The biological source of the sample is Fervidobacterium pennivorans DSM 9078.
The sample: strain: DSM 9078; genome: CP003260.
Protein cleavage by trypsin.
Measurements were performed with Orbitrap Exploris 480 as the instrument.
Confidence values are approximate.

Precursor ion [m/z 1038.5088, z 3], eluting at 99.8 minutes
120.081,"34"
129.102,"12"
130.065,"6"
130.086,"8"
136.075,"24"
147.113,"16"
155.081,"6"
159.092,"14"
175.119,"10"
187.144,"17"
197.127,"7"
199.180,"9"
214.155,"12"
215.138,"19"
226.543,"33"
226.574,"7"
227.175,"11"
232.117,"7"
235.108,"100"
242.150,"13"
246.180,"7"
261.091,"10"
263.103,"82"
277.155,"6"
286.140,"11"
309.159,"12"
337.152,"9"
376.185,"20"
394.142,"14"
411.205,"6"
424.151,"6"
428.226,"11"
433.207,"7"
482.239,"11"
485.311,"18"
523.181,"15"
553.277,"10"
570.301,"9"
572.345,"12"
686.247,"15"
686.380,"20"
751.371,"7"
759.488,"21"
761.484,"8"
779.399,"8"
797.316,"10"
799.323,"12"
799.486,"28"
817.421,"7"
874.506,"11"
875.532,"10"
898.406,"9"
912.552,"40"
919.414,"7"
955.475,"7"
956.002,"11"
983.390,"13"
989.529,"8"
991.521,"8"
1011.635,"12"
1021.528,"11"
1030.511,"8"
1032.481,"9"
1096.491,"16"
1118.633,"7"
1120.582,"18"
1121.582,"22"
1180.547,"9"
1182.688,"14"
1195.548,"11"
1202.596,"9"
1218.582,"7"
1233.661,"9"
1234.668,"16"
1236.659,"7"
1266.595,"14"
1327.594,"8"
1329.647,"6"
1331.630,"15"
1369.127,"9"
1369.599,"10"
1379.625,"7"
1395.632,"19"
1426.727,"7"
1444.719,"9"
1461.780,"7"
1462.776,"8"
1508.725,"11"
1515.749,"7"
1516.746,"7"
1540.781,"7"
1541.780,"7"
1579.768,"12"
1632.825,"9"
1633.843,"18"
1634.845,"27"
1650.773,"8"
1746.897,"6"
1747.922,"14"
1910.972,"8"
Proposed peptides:
- DFMEYLVSFGGDVLDDQGNVIINSPAAVK: firm
Elemental formula: C139H213N33O46S
Monoisotopic mass: 3112.5063 Da
Precursor mass error: -0.6 ppm
Share of listed intensity explained: 37%
From protein: Carbohydrate ABC transporter substrate-binding protein, CUT1 family (Ferpe_0504, H9UAU9)
Protein positions: 192-220
Fragment ions: [(235.108, "a2"), (263.103, "b2"), (912.552, "y9"), (120.081, "imm(F)"), (136.075, "imm(Y)"), (686.380, "y7"), (485.311, "y5"), (147.113, "y1"), (686.247, "b5"), (523.181, "b4"), (1182.688, "y12"), (394.142, "b3"), (242.150, "int AAV"), (572.345, "y6"), (129.102, "y1-H2O"), (1011.635, "y10"), (799.323, "b6"), (898.406, "b7"), (130.086, "y1-NH3"), (991.521, "y20^2+"), (1541.780, "y15 M+1"), (246.180, "y2"), (1540.781, "y15"), (424.151, "int MEY")]